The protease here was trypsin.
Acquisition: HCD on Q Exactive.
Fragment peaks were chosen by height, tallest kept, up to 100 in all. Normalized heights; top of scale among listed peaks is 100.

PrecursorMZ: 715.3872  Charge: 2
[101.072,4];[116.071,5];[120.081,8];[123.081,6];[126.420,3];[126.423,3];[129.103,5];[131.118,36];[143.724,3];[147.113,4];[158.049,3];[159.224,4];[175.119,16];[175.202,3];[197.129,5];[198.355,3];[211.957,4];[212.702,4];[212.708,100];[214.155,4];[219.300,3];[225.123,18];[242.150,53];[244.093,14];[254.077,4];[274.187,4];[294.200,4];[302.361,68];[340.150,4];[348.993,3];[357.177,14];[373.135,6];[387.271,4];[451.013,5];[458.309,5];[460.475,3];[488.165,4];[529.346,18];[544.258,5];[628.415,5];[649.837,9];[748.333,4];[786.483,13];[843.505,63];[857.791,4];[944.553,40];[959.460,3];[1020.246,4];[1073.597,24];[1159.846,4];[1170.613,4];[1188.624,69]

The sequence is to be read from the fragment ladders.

The precursor sits at m/z 715.3872 with charge 2+, so the neutral mass is 1428.760 Da.

Stepping through the y ions from the C-terminus, beginning from water plus a proton (19.018):
y1 175.119: +156.101 = R
y2 274.187: +99.068 = V
y3 387.271: +113.084 = L/I
y4 458.309: +71.038 = A
y5 529.346: +71.037 = A
y6 628.415: +99.069 = V
y8 786.483: +158.068 = a gap consistent with A + S, or G + T
y9 843.505: +57.022 = G
y10 944.553: +101.048 = T
y11 1073.597: +129.044 = E
y12 1188.624: +115.027 = D
MH+ exceeds the last y ion by 241.14, corresponding to a gap consistent with L/I + Q

The b ladder begins at 1.007 (a proton) and is read from the N-terminus:
b2 242.150: +241.143 = a gap consistent with L/I + Q
b3 357.177: +115.027 = D

These singly charged ions give only part of the sequence: <gap 241.143>DETG<gap 158.068>VAALVR. Each L may be isoleucine.

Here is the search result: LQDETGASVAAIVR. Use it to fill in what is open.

Gap 241.143 -> LQ (241.143)
Gap 158.068 -> AS (158.069)
Peptide mass: 1428.757 Da (calculated).

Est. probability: 99%
Peak labels: Q immonium = 101.072, y1 = 175.119, a2 = 214.155, b2-NH3 = 225.123, b2 = 242.150, internal-QD = 244.093, y2 = 274.187, b3-NH3 = 340.150, b3 = 357.177, internal-QDE = 373.135, y3 = 387.271, y4 = 458.309, y5 = 529.346, y6 = 628.415, y13-H2O^2+ = 649.837, y8 = 786.483, y9 = 843.505, y10 = 944.553, y11 = 1073.597, y12-H2O = 1170.613, y12 = 1188.624